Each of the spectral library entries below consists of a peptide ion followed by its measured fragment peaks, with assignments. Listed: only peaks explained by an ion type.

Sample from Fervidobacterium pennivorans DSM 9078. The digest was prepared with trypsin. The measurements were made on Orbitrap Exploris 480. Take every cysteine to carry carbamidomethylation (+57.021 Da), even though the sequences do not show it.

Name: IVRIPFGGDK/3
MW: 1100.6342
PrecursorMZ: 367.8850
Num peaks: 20
120.081 248 imm F
129.102 999 y1-H2O
130.086 258 y1-NH3
147.113 401 y1
185.165 183 a2
233.164 80 b4-NH3^2+
244.129 32 y2-H2O
245.133 35 y7^3+
262.140 65 y2
290.202 39 b5^2+
310.655 33 y6^2+
319.161 72 y3
341.266 60 a3
376.183 283 y4
445.248 115 y8^2+
454.351 51 a4
482.345 193 b4
494.782 332 y9^2+
523.246 96 y5
620.302 88 y6
Est. probability: 99%

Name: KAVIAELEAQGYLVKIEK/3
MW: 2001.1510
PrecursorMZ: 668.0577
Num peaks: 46
129.102 999 y1-H2O
130.086 148 y1-NH3
136.076 641 imm Y
147.113 278 y1
183.077 77 int(AE-H2O)
183.112 67 b2-NH3
185.129 60 int(IA)
185.164 130 int(VI-CO)
200.103 131 int(AQ)
200.139 92 b2
201.086 90 int(AE)
213.160 89 int(VI)
215.139 66 int(EL-CO)
228.171 82 int(VK)
243.133 145 int(EL)
258.145 104 y2-H2O
276.156 136 y2
284.195 77 int(AVI)
299.208 147 b3
314.171 142 int(IAE)
334.176 142 int(GYL)
389.240 154 y3
412.291 146 b4
427.754 61 b8^2+
433.245 73 int(GYLV)
443.214 64 int(AELE)
475.291 65 y8^2+
483.329 123 b5
517.333 324 y4
530.809 147 y9-NH3^2+
574.836 62 y10^2+
612.371 403 b6
616.403 265 y5
725.454 394 b7
729.488 262 y6
795.933 60 y14^2+
854.496 453 b8
892.550 153 y7
925.533 212 b9
949.571 650 y8
1060.601 147 y9-NH3
1077.632 175 y9
1110.613 120 b11
1148.667 187 y10
1273.679 64 b12
1277.710 111 y11
Est. probability: 99%

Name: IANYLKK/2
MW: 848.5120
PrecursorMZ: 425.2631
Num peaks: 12
129.102 867 y1-H2O
130.086 614 y1-NH3
136.076 40 imm Y
147.113 999 y1
157.133 140 a2
185.129 89 b2
275.208 72 y2
349.148 58 int(ANY)
388.290 43 y3
665.398 111 y5
719.402 42 y6-NH3
736.434 227 y6
Est. probability: 98%

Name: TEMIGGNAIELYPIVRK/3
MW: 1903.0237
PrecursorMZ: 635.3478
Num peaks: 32
129.102 257 y1-H2O
130.086 50 y1-NH3
136.076 500 imm Y
143.118 64 int(IG-CO)
147.113 106 y1
157.133 106 int(AI-CO)
171.112 58 int(IG)
183.149 129 int(PI-CO)
185.128 103 int(AI)
203.102 639 a2
211.144 118 int(PI)
215.138 80 int(IE-CO)
217.137 271 int(MI-CO)
229.093 104 int(GGN)
231.097 999 b2
243.134 84 int(IE)
245.132 45 int(MI)
300.129 213 int(GGNA)
303.213 57 y2
306.713 95 y5^2+
362.137 166 b3
515.366 44 y4
612.419 647 y5
715.414 119 y13^2+
771.957 68 y14^2+
775.485 357 y6
837.476 45 y15^2+
888.568 302 y7
1017.610 623 y8
1130.693 246 y9
1201.730 72 y10
1429.824 108 y13
Est. probability: 99%